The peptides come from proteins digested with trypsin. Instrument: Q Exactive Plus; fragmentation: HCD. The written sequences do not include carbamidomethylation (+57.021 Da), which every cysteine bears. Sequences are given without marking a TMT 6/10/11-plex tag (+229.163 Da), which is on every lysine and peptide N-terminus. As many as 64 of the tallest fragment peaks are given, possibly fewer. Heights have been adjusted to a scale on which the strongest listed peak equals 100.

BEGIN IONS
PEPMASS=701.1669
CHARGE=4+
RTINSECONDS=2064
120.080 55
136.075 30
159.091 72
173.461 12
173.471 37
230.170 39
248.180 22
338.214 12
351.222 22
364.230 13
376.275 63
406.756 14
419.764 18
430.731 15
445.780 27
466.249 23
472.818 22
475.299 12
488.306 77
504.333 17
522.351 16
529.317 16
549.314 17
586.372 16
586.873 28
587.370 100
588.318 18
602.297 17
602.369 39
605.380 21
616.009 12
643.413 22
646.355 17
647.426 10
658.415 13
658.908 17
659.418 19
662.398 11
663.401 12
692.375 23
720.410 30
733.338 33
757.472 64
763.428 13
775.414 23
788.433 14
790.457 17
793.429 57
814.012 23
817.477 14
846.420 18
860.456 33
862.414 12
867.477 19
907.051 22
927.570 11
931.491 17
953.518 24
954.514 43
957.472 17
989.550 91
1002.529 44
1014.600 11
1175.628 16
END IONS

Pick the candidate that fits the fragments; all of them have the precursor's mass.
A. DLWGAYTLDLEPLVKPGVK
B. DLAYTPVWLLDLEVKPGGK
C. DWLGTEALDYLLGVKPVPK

Answer: B, DLAYTPVWLLDLEVKPGGK. b and y ions with a match: 1 for A, 14 for B and 2 for C.

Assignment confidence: 0.99
Matched peaks:
imm(Y) 136.075
imm(W) 159.091
whole tag 230.170
y1 376.275
y5^2 472.818
y6^2 522.351
b3 529.317
EVK internal 586.372
y7^2 586.873
y4 587.370
y8^2 643.413
b4 692.375
y10^2 757.472
b5-H2O 775.414
b5 793.429
y11^2 814.012
y12^2 907.051
b7 989.550
b8 1175.628